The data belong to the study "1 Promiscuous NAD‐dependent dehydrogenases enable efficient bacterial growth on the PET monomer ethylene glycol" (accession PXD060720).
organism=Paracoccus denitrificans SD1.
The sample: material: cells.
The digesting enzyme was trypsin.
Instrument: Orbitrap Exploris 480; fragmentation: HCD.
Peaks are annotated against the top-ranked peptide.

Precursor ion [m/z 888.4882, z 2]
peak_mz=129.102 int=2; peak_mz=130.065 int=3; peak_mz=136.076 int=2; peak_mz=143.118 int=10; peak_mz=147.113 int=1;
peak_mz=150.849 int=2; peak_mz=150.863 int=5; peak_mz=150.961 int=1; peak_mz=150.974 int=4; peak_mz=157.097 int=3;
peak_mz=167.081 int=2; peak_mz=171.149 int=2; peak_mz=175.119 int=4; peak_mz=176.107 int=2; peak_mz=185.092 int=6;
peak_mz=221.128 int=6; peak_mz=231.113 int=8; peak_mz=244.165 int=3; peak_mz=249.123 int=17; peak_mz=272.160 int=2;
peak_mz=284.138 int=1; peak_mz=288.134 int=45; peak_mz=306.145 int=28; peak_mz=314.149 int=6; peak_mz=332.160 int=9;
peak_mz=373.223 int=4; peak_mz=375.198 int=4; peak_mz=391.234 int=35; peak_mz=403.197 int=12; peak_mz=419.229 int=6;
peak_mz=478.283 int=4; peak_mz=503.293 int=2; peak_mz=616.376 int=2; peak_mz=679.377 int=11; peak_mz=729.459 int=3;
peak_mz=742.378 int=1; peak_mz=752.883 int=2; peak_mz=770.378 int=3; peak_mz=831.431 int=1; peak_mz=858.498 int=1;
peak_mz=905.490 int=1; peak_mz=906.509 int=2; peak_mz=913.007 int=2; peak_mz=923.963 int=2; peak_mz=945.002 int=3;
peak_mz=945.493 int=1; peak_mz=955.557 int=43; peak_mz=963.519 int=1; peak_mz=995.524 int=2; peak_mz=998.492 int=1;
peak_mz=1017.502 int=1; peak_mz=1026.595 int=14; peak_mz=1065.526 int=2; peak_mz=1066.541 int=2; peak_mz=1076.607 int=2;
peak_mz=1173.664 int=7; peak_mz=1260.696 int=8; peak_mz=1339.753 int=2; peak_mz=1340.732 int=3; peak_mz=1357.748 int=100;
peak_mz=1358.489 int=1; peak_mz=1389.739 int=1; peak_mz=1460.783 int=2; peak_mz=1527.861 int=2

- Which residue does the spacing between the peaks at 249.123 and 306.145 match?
  The spacing of 57.022 matches glycine (G), whose residue mass is 57.021.

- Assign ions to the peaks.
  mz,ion
175.119,y1
503.293,y4
616.376,y5
729.459,y6
858.498,y7
955.557,y8
478.283,y8^2+
1026.595,y9
1173.664,y10
1260.696,y11
1357.748,y12
679.377,y12^2+
1527.861,y14
249.123,b2
306.145,b3
419.229,b4
1340.732,y12-NH3
231.113,b2-H2O
288.134,b3-H2O
221.128,a2
391.234,a4
157.097,internal PS-CO
167.081,internal PS-H2O
185.092,internal PS
272.160,internal TGI
314.149,internal PSF-H2O
332.160,internal PSF
403.197,internal PSFA

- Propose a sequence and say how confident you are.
  FTGIPSFAPELLQTVR
Est. probability: 0.99

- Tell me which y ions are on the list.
  y1, y4, y5, y6, y7, y8, y9, y10, y11, y12 and y14.